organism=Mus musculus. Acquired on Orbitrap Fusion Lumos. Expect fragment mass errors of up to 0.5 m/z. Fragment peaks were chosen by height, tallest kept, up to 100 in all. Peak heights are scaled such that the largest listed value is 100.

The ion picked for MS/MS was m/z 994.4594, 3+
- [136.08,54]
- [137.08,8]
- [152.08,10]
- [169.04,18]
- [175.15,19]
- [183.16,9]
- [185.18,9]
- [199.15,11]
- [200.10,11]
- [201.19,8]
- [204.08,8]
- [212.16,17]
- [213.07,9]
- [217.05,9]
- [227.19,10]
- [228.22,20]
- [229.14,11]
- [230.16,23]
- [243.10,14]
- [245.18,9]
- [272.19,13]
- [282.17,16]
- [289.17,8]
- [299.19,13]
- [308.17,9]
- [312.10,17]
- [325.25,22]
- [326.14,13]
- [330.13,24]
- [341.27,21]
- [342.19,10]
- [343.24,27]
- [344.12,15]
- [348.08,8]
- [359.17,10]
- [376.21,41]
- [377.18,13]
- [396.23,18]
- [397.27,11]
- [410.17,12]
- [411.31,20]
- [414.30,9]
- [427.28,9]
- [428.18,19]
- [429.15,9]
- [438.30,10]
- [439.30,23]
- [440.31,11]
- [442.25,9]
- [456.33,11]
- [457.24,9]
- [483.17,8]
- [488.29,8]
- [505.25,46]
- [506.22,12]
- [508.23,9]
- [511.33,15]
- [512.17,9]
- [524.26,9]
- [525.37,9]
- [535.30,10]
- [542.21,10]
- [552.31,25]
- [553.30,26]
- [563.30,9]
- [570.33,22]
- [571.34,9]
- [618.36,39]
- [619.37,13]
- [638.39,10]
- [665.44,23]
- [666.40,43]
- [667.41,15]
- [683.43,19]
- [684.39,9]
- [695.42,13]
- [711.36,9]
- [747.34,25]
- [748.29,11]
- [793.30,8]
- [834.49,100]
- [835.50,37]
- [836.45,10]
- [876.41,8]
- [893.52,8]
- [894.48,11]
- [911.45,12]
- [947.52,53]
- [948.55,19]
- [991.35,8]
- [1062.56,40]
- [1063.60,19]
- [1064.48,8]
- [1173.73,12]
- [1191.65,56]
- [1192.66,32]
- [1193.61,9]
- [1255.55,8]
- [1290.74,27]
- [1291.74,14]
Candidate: QTLINIPALNDS[+79.9663]DSEVEDISEIESNR
Match probability: 55%
Runners-up: QTLINIPALNDSDS[+79.9663]EVEDISEIESNR 45%
Protein match: Tight junction protein 2 (Tjp2, Q9Z0U1); Observed mass: 2980.356 Da
Ions assigned (best match): 175.15 is y1; 212.16 is b2-H2O; 230.16 is b2; 272.19 is y2-NH3; 289.17 is y2; 325.25 is b3-H2O; 343.24 is b3; 359.17 is y3-NH3; 376.21 is y3; 377.18 is y3 M+1; 438.30 is b4-H2O; 439.30 is b4-NH3; 456.33 is b4; 488.29 is y4-NH3; 505.25 is y4; 506.22 is y4 M+1; 552.31 is b5-H2O; 553.30 is b5-NH3; 570.33 is b5; 571.34 is b5 M+1; 618.36 is y5; 619.37 is y5 M+1; 665.44 is b6-H2O; 666.40 is b6-NH3; 667.41 is b6-NH3 M+1; 683.43 is b6; 684.39 is b6 M+1; 747.34 is y6; 748.29 is y6 M+1; 834.49 is y7; 835.50 is y7 M+1; 911.45 is b17-H3PO4(2+); 947.52 is y8; 948.55 is y8 M+1; 1062.56 is y9; 1063.60 is y9 M+1; 1191.65 is y10; 1192.66 is y10 M+1; 1290.74 is y11; 1291.74 is y11 M+1